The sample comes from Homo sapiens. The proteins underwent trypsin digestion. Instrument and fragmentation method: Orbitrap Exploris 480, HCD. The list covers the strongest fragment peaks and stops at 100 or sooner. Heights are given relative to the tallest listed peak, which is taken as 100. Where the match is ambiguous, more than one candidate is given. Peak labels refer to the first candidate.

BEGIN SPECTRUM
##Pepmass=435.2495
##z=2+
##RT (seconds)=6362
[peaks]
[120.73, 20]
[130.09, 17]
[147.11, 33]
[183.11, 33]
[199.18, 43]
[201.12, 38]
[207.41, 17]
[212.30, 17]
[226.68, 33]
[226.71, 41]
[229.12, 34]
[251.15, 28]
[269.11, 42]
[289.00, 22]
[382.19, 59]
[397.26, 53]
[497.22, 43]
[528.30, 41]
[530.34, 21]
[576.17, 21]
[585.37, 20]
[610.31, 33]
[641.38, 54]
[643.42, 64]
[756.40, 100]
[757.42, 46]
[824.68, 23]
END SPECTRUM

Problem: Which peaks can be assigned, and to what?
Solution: 147.11 y(1) +K, 397.26 y(3) +HL, 528.30 y(4) +M, 641.38 y(5) +L, 756.40 y(6) +D, 229.12 b(2) +LD, 610.31 b(5) +LMH, 130.09 y(1)-NH3, 201.12 a(2), 251.15 int(HL), 269.11 int(MH), 382.19 int(LMH), 497.22 int(DLMH)

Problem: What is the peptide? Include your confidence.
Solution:
  LDLMHLK | 99%

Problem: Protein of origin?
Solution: X-ray repair cross-complementing protein 6 (XRCC6, P12956), residues 200 to 206.